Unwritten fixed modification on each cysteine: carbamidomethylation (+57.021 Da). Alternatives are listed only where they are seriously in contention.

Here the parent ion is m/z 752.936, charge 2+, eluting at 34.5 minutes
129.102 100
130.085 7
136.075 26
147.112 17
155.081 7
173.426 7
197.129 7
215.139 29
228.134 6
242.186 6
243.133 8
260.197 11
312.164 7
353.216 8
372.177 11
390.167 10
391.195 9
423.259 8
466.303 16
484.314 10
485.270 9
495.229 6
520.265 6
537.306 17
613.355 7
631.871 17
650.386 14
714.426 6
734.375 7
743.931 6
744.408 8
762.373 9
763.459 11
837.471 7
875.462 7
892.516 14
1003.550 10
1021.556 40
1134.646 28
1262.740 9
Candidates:
- EIKIEEIINYIK - very strong
PTMs: none; Monoisotopic mass: 1503.8548 Da; Matched intensity: 84%; Bonds covered: 10 of 11; Protein: Histidine--tRNA ligase (hisS, Q8RGJ5); Protein positions: 402-413; Order not fixed by the main ion series: E1-I2
Interpreted peaks:
mz,ion
129.102,y1-H2O
1021.556,y8
215.139,a2
1134.646,y9
136.075,imm. Y
631.871,y10^2
537.306,y4
147.112,y1
466.303,b4-H2O
892.516,y7
650.386,y5
763.459,y6
260.197,y2
372.177,int(IEE)
484.314,b4
1003.550,y8-H2O
1262.740,y10
391.195,int(INY)
423.259,y3
243.133,b2
744.408,parent-NH3^2
353.216,b3-H2O
613.355,b5
130.085,y1-NH3
837.471,b7-H2O
242.186,y2-H2O
743.931,parent-H2O^2
228.134,int(IN)

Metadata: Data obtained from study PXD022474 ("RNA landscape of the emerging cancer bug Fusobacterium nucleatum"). This sample is of Fusobacterium nucleatum subsp. nucleatum ATCC 23726 origin. Sample conditions: strain: ATCC 23726. The protein sample was treated with trypsin for digestion. Fragment spectra were generated by HCD and measured on Orbitrap Fusion.